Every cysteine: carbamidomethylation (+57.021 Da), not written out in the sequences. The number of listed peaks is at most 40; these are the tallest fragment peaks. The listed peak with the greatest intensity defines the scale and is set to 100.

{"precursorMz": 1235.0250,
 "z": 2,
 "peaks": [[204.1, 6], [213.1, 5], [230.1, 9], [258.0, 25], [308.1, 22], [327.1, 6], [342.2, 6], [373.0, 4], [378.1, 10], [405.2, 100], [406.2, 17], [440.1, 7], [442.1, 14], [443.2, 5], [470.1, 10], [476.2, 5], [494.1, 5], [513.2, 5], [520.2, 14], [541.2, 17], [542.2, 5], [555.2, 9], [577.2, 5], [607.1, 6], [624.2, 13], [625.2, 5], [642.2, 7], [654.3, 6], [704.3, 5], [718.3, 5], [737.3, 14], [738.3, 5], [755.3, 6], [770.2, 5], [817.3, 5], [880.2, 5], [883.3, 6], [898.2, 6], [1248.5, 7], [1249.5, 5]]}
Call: VYDYYLPDEQATIQYSDPCE - 0.99
Modified residues: only the fixed ones; Chemical formula: C110H153N23O40S; Calculated monoisotopic mass: 2468.0366 Da; Precursor error: -0.5 ppm; Intensity explained: 53%; Bond coverage: 10 of 19; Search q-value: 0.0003; Protein match: Alpha-2-macroglobulin-like protein 1 (A2ML1, A8K2U0); Residues: 1435-1454; Taxon: Homo sapiens; Measured neutral mass: 2468.035 Da
Peak annotations: 308.1 [y2+ +CE] | 405.2 [y3+ +P] | 520.2 [y4+ +D] | 607.1 [y5+ +S] | 770.2 [y6+ +Y] | 898.2 [y7+ +Q] | 378.1 [b3+ +VYD] | 541.2 [b4+ +Y] | 704.3 [b5+ +Y] | 817.3 [b6+ +L] | 880.2 [y7-H2O+] | 513.2 [a4+] | 406.2 [y3+ iso1] | 542.2 [b4+ iso1]

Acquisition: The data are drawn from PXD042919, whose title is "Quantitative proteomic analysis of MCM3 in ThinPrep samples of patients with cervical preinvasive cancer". Species sampled: Homo sapiens. Pilot clinical proteomics study testing whether proteins measured in residual ThinPrep cervical cytology samples (notably MCM3 and EVPL) can discriminate women with no lesion (NILM), ASC-US and low-grade lesion or worse (≥LSIL). These runs are the label-free DDA shotgun analyses of individual patient ThinPrep samples, measured in monthly batches on two Orbitrap instruments; targeted PRM was used for quantification. The sample: material: cervical cytology cells (ThinPrep liquid-based sample); method: Orbitrap Fusion Lumos, DDA. The sample was digested using trypsin. Fragment tolerance: 0.5 m/z.